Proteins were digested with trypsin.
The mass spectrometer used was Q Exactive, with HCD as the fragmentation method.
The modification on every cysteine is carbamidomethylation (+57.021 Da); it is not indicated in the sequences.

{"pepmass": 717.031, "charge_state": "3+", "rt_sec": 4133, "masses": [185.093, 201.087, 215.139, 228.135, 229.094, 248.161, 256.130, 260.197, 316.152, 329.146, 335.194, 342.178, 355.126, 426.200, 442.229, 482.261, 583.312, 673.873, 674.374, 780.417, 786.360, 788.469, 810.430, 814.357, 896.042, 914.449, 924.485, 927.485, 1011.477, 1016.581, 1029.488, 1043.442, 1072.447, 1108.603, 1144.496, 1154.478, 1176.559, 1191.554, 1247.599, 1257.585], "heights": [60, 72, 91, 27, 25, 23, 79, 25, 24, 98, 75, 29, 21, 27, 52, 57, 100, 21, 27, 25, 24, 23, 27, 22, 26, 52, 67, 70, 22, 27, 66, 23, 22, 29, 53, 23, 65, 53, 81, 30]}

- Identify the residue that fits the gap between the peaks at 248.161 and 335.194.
  Taking the difference yields 87.033, in agreement with serine (S), residue mass 87.032.

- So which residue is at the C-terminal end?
  K, that is, lysine.

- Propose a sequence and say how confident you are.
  {"AEQLEENVQALNNLTFSTK": "very strong, 99%"}

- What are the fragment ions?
  b2 = 201.087, y2 = 248.161, b3 = 329.146, y3 = 335.194, internal NVQ = 342.178, b4 = 442.229, y4 = 482.261, y5 = 583.312, a7 = 786.360, y7 = 810.430, b7 = 814.357, y8 = 924.485, y10 = 1108.603

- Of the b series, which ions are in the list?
  b2, b3, b4 and b7.

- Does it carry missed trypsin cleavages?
  None present.

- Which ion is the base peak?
  The ion y5 accounts for m/z 583.312: the last 5 residues (TFSTK), charge 1+.